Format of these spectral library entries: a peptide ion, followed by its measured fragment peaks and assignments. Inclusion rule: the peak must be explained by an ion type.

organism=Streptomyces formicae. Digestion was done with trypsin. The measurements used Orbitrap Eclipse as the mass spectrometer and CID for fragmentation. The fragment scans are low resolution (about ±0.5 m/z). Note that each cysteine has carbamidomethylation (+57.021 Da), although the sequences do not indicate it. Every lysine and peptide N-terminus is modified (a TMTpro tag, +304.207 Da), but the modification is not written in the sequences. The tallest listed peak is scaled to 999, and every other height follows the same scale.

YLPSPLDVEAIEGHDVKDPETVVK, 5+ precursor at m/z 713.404
```
- 275.7(96) [y2++]
- 451.3(667) [y1]
- 452.3(97) [y1 13C]
- 550.4(999) [y2]
- 551.3(189) [y2 13C]
- 581.3(122) [b2]
- 595.4(110) [b8++]
- 695.4(298) [b10++]
- 725.5(126) [y14+++]
- 765.5(122) [b4]
- 825.1(236) [b17+++ or y17+++]
- 863.2(413) [b18+++]
- 938.8(250) [b20+++]
- 966.3(397) [y12++ or b21-H2O+++]
- 972.4(131) [b21+++]
- 1005.4(485) [b22+++]
```
Confidence in the match: very high

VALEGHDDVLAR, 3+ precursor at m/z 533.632
```
- 404.2(185) [b1 or y7-H2O++]
- 413.2(544) [y7++]
- 441.7(842) [y8++]
- 456.2(394) [b6++]
- 458.3(243) [y4]
- 475.3(333) [b2]
- 513.8(430) [b7++]
- 527.7(999) [p-H2O+++]
- 571.3(474) [b8++]
- 573.3(320) [y5]
- 588.3(377) [b3]
- 620.8(241) [b9++]
- 677.3(235) [b10++]
- 688.4(741) [y6]
- 689.4(235) [y6 13C]
- 712.9(297) [b11++]
- 717.5(615) [b4]
- 774.4(435) [b5]
- 882.3(148) [y8]
```
Confidence in the match: very high

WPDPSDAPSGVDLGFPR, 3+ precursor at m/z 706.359
```
- 272.1(215) [y2]
- 419.2(374) [y3]
- 476.2(216) [y4]
- 491.3(594) [b1]
- 501.8(518) [b6++]
- 513.7(95) [y10-H2O++]
- 522.8(999) [y10++]
- 537.3(623) [b7++]
- 558.3(218) [y11++]
- 589.3(207) [y5]
- 648.8(116) [b10-H2O++]
- 821.4(121) [b13++]
- 841.0(83) [b14-H2O++]
- 849.9(409) [b14++]
- 860.4(125) [y8]
- 923.4(271) [b15++]
- 1002.4(182) [b6]
- 1003.4(53) [b6 13C]
- 1044.5(873) [y10]
- 1073.5(903) [b7]
- 1074.5(250) [b7 13C]
```
Confidence in the match: very high